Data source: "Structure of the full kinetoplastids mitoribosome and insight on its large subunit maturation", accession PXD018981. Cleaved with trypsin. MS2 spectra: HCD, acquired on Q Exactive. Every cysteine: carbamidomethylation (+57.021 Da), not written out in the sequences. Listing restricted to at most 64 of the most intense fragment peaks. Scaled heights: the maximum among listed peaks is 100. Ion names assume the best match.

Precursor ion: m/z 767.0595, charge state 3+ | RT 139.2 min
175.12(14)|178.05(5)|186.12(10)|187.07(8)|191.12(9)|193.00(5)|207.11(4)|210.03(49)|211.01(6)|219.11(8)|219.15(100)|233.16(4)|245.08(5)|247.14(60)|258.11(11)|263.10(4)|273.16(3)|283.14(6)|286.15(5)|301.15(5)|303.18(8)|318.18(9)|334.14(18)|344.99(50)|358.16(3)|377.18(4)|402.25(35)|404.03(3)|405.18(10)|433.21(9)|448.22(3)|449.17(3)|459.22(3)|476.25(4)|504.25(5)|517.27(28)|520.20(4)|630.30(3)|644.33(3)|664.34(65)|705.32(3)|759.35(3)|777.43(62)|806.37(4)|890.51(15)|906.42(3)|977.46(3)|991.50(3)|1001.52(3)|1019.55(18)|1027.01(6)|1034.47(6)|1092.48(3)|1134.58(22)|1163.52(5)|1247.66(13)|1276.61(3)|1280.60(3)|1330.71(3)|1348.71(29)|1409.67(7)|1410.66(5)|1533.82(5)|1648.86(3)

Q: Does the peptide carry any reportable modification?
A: None.

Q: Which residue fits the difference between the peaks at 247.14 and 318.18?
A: A gap of 71.04 fits alanine (A), residue mass 71.04.

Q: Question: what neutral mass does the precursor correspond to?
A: With 1.00728 as the proton mass, (m/z − 1.00728) × 3 = 2298.157 Da.

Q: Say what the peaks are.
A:
175.12 y1
186.12 int. GK
187.07 int. AD
191.12 int. FA-CO
219.11 int. FA
219.15 a2
245.08 int. DE
247.14 b2
258.11 int. ADA
263.10 int. FD
286.15 y2-NH3
301.15 int. DGK
303.18 y2
318.18 b3
334.14 int. FAD
358.16 int. LDE
402.25 y3
405.18 int. FADA
433.21 b4
448.22 int. FDGK
449.17 int. DAFD
476.25 a5
504.25 b5
517.27 y4
664.34 y5
777.43 y6
890.51 y7
991.50 y17++
1019.55 y8
1027.01 y18++
1134.58 y9
1247.66 y10
1280.60 b12
1330.71 y11-H2O
1348.71 y11
1533.82 y13
1648.86 y14

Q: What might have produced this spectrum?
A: VFADAFDGKTLDEILFDVQR 99%

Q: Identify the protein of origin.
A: Dnaj-like protein (LtaPh_3011400, A0A640KMY6, Leishmania tarentolae), residues 218 to 237.

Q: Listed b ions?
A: b2, b3, b4, b5 and b12.

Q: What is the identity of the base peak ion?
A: The ion at m/z 219.15 is a2, corresponding to the first 2 residues (VF), charge 1+, minus CO.

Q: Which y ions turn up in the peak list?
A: y1, y2, y3, y4, y5, y6, y7, y8, y9, y10, y11, y13, y14, y17 and y18.